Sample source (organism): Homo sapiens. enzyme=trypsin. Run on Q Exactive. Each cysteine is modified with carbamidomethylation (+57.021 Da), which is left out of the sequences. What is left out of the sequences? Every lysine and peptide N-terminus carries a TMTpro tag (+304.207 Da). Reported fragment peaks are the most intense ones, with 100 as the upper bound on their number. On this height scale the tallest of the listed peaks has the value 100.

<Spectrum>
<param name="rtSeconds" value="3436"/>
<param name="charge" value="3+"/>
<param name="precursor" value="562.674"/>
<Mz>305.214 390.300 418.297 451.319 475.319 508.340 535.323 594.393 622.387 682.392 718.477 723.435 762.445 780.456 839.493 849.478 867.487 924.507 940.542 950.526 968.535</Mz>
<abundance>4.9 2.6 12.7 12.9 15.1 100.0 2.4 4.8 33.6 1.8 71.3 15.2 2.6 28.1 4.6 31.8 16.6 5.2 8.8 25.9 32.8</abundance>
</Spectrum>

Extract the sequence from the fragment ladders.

The precursor sits at m/z 562.674 with charge 3+, so the neutral mass is 1685.000 Da.

y ions: C-terminus first, starting mass water plus a proton (19.018):
y1 451.319: +432.301 = K(+304.21)
y2 508.340: +57.021 = G
y4 718.477: +210.137 = tentatively L/I + P, order unknown
Interval from the last y ion to the full peptide (MH+): 967.53 = a gap of unknown composition

b series, read from the N-terminus, starting from a proton (1.007):
b1 418.297: +417.290 = L/I with the terminal +304.21
b2 475.319: +57.022 = G
b3 622.387: +147.068 = F
b4 723.435: +101.048 = T
b5 780.456: +57.021 = G
b6 867.487: +87.031 = S
b7 968.535: +101.048 = T

From these steps alone: LGFTGST[gap 210.137]GK. Each L may be isoleucine.

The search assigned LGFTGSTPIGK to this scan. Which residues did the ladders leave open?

210.137 Da is PI, whose residues add up to 210.137.
Peptide mass: 1685.001 Da (calculated).

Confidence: 0.99
Peak annotations: 305.21 cleaved tag, 390.30 a1, 418.30 b1, 451.32 y1, 475.32 b2, 508.34 y2, 594.39 a3, 622.39 b3, 718.48 y4, 723.44 b4, 762.45 b5-H2O, 780.46 b5, 839.49 a6, 849.48 b6-H2O, 867.49 b6, 940.54 a7, 950.53 b7-H2O, 968.54 b7